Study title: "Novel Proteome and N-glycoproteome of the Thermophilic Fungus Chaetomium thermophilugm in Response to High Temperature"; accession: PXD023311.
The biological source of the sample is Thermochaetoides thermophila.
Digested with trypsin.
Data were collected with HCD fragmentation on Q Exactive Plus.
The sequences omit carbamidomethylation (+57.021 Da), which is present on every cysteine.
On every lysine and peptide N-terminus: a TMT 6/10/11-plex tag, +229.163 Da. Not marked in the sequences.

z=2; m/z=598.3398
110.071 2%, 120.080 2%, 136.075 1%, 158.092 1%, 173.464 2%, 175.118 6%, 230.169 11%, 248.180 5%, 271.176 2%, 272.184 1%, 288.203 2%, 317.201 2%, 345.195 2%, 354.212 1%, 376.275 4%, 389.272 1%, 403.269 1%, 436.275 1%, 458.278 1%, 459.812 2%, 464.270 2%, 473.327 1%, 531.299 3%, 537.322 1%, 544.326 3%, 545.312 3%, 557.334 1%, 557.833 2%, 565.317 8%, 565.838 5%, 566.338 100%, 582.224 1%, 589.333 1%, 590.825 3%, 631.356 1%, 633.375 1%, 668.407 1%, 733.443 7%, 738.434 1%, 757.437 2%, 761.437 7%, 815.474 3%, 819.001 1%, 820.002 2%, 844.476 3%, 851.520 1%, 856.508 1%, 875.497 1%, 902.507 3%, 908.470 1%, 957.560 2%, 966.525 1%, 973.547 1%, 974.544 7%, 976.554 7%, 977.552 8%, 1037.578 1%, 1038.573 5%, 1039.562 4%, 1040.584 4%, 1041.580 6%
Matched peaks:
175.118  y1
288.203  y2
631.356  y5
317.201  b1
464.270  b2
565.317  b3
761.437  b5
908.470  b6
158.092  y1-NH3
271.176  y2-NH3
668.407  y6-CH4SO
815.474  y7-CH4SO
844.476  b6-CH4SO
957.560  b7-CH4SO
436.275  a2
537.322  a3
733.443  a5
566.338  precursor-CH4SO++
589.333  precursor-H2O++
120.080  immonium F
230.169  intact tag
Possible peptides:
- SFTPVM(+15.99)LR (0.90)
Formula: C51[13C]4H91N12[15N]O14S | Explained intensity: 61% | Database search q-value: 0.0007 | Residues the ladder does not order: P4-V5